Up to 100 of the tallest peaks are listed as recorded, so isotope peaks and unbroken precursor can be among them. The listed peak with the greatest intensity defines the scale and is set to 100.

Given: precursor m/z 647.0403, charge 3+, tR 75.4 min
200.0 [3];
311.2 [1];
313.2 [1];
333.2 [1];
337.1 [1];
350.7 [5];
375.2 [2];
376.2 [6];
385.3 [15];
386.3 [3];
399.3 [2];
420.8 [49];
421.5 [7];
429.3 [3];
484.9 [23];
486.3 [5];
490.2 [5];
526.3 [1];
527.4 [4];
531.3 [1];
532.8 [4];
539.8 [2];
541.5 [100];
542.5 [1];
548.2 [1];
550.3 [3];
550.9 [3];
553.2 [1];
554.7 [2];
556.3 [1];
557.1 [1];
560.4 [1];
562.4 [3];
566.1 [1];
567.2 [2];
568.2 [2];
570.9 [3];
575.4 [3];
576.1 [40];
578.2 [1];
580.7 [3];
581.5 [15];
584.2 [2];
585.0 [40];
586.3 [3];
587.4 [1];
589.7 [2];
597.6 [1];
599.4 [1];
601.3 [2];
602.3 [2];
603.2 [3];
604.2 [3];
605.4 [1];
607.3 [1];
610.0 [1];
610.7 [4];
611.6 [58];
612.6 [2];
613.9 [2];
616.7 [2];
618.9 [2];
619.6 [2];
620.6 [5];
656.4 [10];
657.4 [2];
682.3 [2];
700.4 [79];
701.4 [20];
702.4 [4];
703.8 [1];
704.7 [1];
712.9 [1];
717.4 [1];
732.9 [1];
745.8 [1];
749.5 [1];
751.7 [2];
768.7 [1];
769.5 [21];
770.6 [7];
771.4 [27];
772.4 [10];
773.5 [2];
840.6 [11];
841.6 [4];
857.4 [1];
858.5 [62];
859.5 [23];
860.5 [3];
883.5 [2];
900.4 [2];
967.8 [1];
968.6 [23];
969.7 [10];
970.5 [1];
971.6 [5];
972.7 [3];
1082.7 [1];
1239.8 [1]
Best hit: [TMT6plex]-ILEALAQISAPLDEAR
Confidence: confident, 99%
Alternatives: -
Modifications: a TMT 6/10/11-plex tag on the N-terminus | Precursor mass error: +0.1 ppm | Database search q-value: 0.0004
Fragment annotation: y4 at 490.2 | y5 at 603.2 | y6 at 700.4 | y6++ at 350.7 | y7 at 771.4 | y8 at 858.5 | y9 at 971.6 | y9++ at 486.3 | y10++ at 550.3 | b4 at 656.4 | b5 at 769.5 | b5++ at 385.3 | b6 at 840.6 | b7 at 968.6 | b7++ at 484.9 | b8++ at 541.5 | b9++ at 585.0 | b10++ at 620.6 | b9-H2O++ at 576.1 | b10-H2O++ at 611.6 | b6++ or y8-H2O++ at 420.8 | b4 M+1 at 657.4 | y6 M+1 at 701.4 | b5 M+1 at 770.6 | y7 M+1 at 772.4 | b6 M+1 at 841.6 | y8 M+1 at 859.5 | b7 M+1 at 969.7 | y9 M+1 at 972.7

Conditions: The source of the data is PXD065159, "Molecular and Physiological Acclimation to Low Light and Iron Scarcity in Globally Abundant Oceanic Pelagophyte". The sample was obtained from Pelagomonas calceolata. Recorded for this sample: strain: CCMP1756; material: cells; medium: Aquil synthetic seawater; mixed conditions: iron replete, deplete and resupply at high and low light, day and night, plus pooled reference; fraction: 9. Proteins were proteolysed with trypsin. Fragment spectra were generated by CID and measured on LTQ Orbitrap Velos. Fragment tolerance: 0.5 m/z.